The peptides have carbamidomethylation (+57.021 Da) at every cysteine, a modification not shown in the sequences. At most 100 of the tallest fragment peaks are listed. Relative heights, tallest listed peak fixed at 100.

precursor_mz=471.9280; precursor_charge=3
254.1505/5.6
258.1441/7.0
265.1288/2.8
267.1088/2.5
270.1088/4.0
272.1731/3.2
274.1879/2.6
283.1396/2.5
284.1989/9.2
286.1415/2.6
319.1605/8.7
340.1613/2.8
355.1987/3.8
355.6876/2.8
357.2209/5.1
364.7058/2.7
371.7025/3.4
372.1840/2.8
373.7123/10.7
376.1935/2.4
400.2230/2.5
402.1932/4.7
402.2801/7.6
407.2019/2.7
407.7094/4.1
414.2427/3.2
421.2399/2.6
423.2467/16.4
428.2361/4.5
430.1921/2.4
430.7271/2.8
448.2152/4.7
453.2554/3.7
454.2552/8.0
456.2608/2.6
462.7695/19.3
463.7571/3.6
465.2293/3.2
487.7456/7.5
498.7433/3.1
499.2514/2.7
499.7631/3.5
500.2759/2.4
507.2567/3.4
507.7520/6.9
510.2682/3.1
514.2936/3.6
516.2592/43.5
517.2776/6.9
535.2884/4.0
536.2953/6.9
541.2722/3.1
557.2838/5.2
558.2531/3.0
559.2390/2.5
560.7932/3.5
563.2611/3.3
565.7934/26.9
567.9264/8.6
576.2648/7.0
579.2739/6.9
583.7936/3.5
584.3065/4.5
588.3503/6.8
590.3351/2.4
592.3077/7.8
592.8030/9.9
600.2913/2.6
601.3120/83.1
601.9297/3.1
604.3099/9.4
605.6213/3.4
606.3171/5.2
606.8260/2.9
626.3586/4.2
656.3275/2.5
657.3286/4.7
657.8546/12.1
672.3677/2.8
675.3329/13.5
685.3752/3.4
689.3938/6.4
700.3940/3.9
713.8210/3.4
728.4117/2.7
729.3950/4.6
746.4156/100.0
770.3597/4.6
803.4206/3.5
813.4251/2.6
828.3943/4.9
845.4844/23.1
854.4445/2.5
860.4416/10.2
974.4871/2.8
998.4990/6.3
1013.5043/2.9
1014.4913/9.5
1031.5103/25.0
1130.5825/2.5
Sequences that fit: {"VIAVGNGKVQEDGK": 0.99}
PTMs: none
Molecular formula: C60H104N18O21
Intensity explained: 42%
Backbone bonds with an ion: 10 of 13
Neutral mass: 1412.762 Da
Order taken from the database: Q10-E11, D12-K14
Peak labels: {"319.1605": "y3+ +DGK", "576.2648": "y5+ +QE", "675.3329": "y6+ +V", "803.4206": "y7+ +K", "860.4416": "y8+ +G", "430.7271": "y8++", "974.4871": "y9+ +N", "487.7456": "y9++", "1031.5103": "y10+ +G", "516.2592": "y10++", "1130.5825": "y11+ +V", "565.7934": "y11++", "601.3120": "y12++ +A", "657.8546": "y13++ +I", "284.1989": "b3+ +VIA", "430.1921": "y4-H2O+", "558.2531": "y5-H2O+", "559.2390": "y5-NH3+", "657.3286": "y6-H2O+", "1013.5043": "y10-H2O+", "1014.4913": "y10-NH3+", "507.2567": "y10-H2O++", "507.7520": "y10-NH3++", "557.2838": "y11-NH3++", "592.3077": "y12-H2O++", "592.8030": "y12-NH3++"}

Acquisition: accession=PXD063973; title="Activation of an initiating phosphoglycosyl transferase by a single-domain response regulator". Sample species: Myxococcus xanthus DK 1622. Sample conditions: strain: DK1622 background; material: cells. The peptides come from proteins digested with trypsin. Instrument: Orbitrap Exploris 480; fragmentation: HCD.